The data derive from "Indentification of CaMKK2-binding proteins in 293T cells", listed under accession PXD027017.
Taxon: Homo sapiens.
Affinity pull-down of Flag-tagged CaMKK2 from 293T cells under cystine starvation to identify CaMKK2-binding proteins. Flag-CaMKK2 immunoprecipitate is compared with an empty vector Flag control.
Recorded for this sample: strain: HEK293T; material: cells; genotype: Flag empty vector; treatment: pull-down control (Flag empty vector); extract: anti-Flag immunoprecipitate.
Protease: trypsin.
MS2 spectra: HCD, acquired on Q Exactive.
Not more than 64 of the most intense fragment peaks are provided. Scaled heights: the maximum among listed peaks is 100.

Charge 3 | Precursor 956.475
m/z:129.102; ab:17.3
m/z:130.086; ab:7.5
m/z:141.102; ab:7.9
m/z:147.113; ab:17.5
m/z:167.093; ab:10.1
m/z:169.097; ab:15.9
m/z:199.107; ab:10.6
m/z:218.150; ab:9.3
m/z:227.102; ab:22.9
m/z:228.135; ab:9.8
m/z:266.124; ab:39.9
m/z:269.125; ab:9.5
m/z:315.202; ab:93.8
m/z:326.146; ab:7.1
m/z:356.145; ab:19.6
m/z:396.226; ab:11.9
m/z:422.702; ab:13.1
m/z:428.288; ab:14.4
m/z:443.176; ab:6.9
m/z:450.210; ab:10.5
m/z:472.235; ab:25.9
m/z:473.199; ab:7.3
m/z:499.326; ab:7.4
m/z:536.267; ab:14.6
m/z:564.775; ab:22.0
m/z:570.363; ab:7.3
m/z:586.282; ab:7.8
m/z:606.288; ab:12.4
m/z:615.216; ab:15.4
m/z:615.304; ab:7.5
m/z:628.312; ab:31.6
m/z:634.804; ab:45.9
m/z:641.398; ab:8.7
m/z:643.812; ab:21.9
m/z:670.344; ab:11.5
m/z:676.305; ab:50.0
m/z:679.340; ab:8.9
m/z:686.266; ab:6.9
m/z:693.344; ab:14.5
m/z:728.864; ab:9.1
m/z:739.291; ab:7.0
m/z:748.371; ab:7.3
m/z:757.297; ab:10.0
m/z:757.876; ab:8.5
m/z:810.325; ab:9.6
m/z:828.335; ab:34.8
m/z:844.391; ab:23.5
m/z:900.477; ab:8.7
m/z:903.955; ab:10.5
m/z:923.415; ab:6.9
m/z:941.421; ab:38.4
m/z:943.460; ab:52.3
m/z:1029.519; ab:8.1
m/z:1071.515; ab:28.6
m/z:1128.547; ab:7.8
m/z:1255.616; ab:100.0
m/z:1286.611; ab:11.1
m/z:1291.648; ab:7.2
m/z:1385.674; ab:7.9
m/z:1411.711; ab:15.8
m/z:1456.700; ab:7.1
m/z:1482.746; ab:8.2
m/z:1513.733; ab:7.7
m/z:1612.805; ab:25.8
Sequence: H(cam)APSPEPAVQGTGVAGVPEESGDAAAIPAK
Match confidence: 65%
Could also be: (cam)-HAPSPEPAVQGTGVAGVPEESGDAAAIPAK (5%)
The doubt is over which residue is modified.
Interpreted peaks, taking the likeliest candidate:
m/z 129.102: y1-H2O
m/z 130.086: y1-NH3
m/z 141.102: internal AP-CO
m/z 147.113: y1
m/z 167.093: a1
m/z 169.097: internal AP
m/z 199.107: internal PE-CO
m/z 218.150: y2
m/z 227.102: internal PE
m/z 228.135: internal VQ
m/z 266.124: b2
m/z 315.202: y3
m/z 356.145: internal PEE
m/z 396.226: internal PAVQ
m/z 422.702: b8 2+
m/z 428.288: y4
m/z 443.176: internal PEES
m/z 450.210: b4
m/z 472.235: b9 2+
m/z 499.326: y5
m/z 536.267: b10 2+
m/z 564.775: b11 2+
m/z 570.363: y6
m/z 606.288: b12-H2O 2+
m/z 615.304: b12 2+
m/z 628.312: y13 2+
m/z 634.804: b13-H2O 2+
m/z 641.398: y7
m/z 643.812: b13 2+
m/z 676.305: b6
m/z 693.344: b14 2+
m/z 728.864: b15 2+
m/z 748.371: b16-H2O 2+
m/z 844.391: b8
m/z 900.477: y10
m/z 943.460: b9
m/z 1029.519: y11
m/z 1071.515: b10
m/z 1128.547: b11
m/z 1255.616: y13
m/z 1286.611: b13
m/z 1385.674: b14
m/z 1411.711: y15
m/z 1456.700: b15
m/z 1482.746: y16
m/z 1513.733: b16
m/z 1612.805: b17